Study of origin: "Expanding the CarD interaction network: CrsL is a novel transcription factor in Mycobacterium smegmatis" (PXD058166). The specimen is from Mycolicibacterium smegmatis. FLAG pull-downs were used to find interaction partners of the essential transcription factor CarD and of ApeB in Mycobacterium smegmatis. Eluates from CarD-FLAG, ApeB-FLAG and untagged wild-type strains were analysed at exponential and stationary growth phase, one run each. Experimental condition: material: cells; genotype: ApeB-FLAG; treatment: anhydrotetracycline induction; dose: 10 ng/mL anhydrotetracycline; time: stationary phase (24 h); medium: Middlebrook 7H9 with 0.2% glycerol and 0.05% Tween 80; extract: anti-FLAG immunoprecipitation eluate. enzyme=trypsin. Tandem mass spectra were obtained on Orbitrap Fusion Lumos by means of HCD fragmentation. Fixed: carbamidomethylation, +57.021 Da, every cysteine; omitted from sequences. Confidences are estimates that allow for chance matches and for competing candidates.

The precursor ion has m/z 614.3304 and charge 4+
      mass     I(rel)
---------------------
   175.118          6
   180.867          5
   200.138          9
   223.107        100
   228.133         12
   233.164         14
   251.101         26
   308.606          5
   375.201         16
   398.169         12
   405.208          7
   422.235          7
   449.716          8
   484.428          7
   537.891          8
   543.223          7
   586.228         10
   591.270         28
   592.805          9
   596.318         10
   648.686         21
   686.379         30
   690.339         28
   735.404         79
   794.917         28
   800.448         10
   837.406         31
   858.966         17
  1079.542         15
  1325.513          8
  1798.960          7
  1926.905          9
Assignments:
y1 +R 175.118
y3 +TE 405.208
y5 +GE 591.270
y6 +V 690.339
y7 +F 837.406
y9 +NK 1079.542
y14²⁺ 794.917
y15²⁺ +K 858.966
y17³⁺ +NI 648.686
y18³⁺ +L 686.379
y19³⁺ +F 735.404
b2 +SY 251.101
b3 +F 398.169
b14-H2O²⁺ 800.448
a2 223.107
int. LN-CO 200.138
int. LN 228.133
int. FLN 375.201
Putative peptide: SYFLNIKGPELLNKFVGETER
Conf.: confident
Modifications: none
Error: -1.2 ppm
Bond coverage: 11 of 20
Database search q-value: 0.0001
Organism: Mycolicibacterium smegmatis
Observed mass: 2453.292 Da